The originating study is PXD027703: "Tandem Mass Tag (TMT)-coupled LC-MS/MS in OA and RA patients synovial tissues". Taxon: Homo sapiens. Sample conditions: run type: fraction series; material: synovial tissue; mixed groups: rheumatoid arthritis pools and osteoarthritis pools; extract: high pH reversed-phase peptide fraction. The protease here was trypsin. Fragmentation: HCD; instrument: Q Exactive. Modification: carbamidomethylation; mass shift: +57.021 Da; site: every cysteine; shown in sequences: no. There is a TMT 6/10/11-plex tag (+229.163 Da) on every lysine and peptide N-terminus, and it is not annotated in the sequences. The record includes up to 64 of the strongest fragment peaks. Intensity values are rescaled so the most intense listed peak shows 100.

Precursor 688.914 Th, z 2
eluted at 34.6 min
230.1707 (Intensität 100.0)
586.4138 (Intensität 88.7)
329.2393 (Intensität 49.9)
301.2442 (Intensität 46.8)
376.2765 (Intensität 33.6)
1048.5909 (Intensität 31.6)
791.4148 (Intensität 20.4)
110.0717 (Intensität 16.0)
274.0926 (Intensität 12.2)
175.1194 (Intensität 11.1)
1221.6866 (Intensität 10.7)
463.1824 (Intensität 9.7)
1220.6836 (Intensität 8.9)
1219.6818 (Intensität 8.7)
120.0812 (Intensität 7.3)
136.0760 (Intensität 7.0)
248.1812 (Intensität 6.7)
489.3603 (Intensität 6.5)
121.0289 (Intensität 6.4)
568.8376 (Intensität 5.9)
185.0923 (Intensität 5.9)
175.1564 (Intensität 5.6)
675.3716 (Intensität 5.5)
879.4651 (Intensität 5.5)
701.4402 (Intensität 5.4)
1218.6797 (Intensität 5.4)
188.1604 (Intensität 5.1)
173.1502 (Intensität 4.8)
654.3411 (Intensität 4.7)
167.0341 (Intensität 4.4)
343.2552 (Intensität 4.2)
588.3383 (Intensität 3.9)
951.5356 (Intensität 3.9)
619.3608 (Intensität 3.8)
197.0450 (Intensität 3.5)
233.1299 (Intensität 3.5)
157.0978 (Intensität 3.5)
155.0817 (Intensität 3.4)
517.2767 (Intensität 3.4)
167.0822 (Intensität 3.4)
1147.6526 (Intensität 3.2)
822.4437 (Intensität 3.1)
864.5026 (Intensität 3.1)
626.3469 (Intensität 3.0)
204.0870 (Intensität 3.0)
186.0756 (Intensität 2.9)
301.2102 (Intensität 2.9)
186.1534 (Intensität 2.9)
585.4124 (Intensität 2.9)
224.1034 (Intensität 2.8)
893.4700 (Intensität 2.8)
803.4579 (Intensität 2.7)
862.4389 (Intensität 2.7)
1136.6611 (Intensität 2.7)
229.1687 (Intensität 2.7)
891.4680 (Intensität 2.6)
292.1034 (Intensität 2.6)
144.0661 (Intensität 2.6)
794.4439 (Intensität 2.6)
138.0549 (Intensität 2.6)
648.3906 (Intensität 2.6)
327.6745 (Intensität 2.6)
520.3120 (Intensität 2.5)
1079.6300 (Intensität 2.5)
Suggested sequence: VPSYDPLK (confidence 0.99)
Monoisotopic mass: 1375.8117 Da | Share of listed intensity explained: 65% | Bonds covered: 7 of 7 | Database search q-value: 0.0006 | Protein: 5'-nucleotidase (NT5E, P21589) | Precursor neutral mass: 1375.813 Da | Order not shown by the fragments: none
Explained peaks:
230.1707 (Intensität 100.0) = tag ion
586.4138 (Intensität 88.7) = y3+
329.2393 (Intensität 49.9) = b1+
301.2442 (Intensität 46.8) = a1+
376.2765 (Intensität 33.6) = y1+
1048.5909 (Intensität 31.6) = y7+
791.4148 (Intensität 20.4) = b5+
110.0717 (Intensität 16.0) = ?
274.0926 (Intensität 12.2) = ?
175.1194 (Intensität 11.1) = ?
1221.6866 (Intensität 10.7) = ?
463.1824 (Intensität 9.7) = internal PSYD
1220.6836 (Intensität 8.9) = ?
1219.6818 (Intensität 8.7) = ?
120.0812 (Intensität 7.3) = ?
136.0760 (Intensität 7.0) = imm(Y)
248.1812 (Intensität 6.7) = ?
489.3603 (Intensität 6.5) = y2+
121.0289 (Intensität 6.4) = ?
568.8376 (Intensität 5.9) = ?
185.0923 (Intensität 5.9) = internal PS
175.1564 (Intensität 5.6) = ?
675.3716 (Intensität 5.5) = ?
879.4651 (Intensität 5.5) = ?
701.4402 (Intensität 5.4) = y4+
1218.6797 (Intensität 5.4) = ?
188.1604 (Intensität 5.1) = ?
173.1502 (Intensität 4.8) = ?
654.3411 (Intensität 4.7) = ?
167.0341 (Intensität 4.4) = ?
343.2552 (Intensität 4.2) = ?
588.3383 (Intensität 3.9) = ?
951.5356 (Intensität 3.9) = y6+
619.3608 (Intensität 3.8) = ?
197.0450 (Intensität 3.5) = ?
233.1299 (Intensität 3.5) = ?
157.0978 (Intensität 3.5) = internal PS-CO
155.0817 (Intensität 3.4) = ?
517.2767 (Intensität 3.4) = ?
167.0822 (Intensität 3.4) = internal PS-H2O
1147.6526 (Intensität 3.2) = ?
822.4437 (Intensität 3.1) = ?
864.5026 (Intensität 3.1) = y5+
626.3469 (Intensität 3.0) = ?
204.0870 (Intensität 3.0) = ?
186.0756 (Intensität 2.9) = ?
301.2102 (Intensität 2.9) = ?
186.1534 (Intensität 2.9) = ?
585.4124 (Intensität 2.9) = ?
224.1034 (Intensität 2.8) = ?
893.4700 (Intensität 2.8) = ?
803.4579 (Intensität 2.7) = ?
862.4389 (Intensität 2.7) = ?
1136.6611 (Intensität 2.7) = ?
229.1687 (Intensität 2.7) = ?
891.4680 (Intensität 2.6) = ?
292.1034 (Intensität 2.6) = ?
144.0661 (Intensität 2.6) = ?
794.4439 (Intensität 2.6) = ?
138.0549 (Intensität 2.6) = ?
648.3906 (Intensität 2.6) = ?
327.6745 (Intensität 2.6) = ?
520.3120 (Intensität 2.5) = ?
1079.6300 (Intensität 2.5) = ?